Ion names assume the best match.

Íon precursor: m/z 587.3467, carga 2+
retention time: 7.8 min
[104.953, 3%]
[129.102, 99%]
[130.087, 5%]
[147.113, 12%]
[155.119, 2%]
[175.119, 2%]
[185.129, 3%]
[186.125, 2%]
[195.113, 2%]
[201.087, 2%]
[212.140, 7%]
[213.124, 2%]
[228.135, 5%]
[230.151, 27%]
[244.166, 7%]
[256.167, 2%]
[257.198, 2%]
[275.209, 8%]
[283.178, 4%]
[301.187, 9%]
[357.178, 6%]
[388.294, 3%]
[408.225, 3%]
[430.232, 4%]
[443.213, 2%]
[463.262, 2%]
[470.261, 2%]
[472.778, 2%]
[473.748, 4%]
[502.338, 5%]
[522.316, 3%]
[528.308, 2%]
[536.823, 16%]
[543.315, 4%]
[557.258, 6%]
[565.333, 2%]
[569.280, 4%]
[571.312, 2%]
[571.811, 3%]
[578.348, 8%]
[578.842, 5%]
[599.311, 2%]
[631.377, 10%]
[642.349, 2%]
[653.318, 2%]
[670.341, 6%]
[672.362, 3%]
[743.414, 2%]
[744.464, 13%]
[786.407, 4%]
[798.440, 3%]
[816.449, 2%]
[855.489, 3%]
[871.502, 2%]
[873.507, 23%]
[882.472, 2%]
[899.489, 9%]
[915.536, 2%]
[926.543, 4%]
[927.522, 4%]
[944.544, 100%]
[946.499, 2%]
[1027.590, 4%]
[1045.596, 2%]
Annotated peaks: 147.113 [y1 +K], 275.209 [y2 +K], 388.294 [y3 +I], 502.338 [y4 +N], 631.377 [y5 +E], 744.464 [y6 +I], 873.507 [y7 +E], 944.544 [y8 +A], 472.778 [y8 2+], 536.823 [y9 2+ +K], 230.151 [b2 +TK], 301.187 [b3 +A], 430.232 [b4 +E], 543.315 [b5 +I], 672.362 [b6 +E], 786.407 [b7 +N], 899.489 [b8 +I], 1027.590 [b9 +K], 129.102 [y1-H2O], 130.087 [y1-NH3], 257.198 [y2-H2O], 855.489 [y7-H2O], 926.543 [y8-H2O], 927.522 [y8-NH3], 528.308 [y9-NH3 2+], 212.140 [b2-H2O], 213.124 [b2-NH3], 283.178 [b3-H2O], 578.348 [precursor-H2O 2+], 201.087 [int(AE)], 228.135 [int(NI)], 357.178 [int(IEN)], 443.213 [int(AEIE)], 470.261 [int(IENI)]
Call: TKAEIENIKK
P(correct): 75%
Alternatives: TKAELENIKK 25%

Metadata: Species listed for the study: Nitratidesulfovibrio vulgaris str. Hildenborough and Methanococcus maripaludis S2. The study examines how membrane proteins change when the methanogenic archaeon Methanococcus maripaludis grows in syntrophic coculture with the bacterium Desulfovibrio vulgaris. Monocultures of each partner and cocultures were grown anaerobically in CCMA medium to stationary phase, in 5 biological replicates each, and analysed by label-free proteomics. Recorded for this sample: treatment: monoculture; material: whole cells; medium: CCMA medium, anaerobic, 37 °C; time: stationary phase. Digest: trypsin. Measured on Orbitrap Exploris 480 (HCD).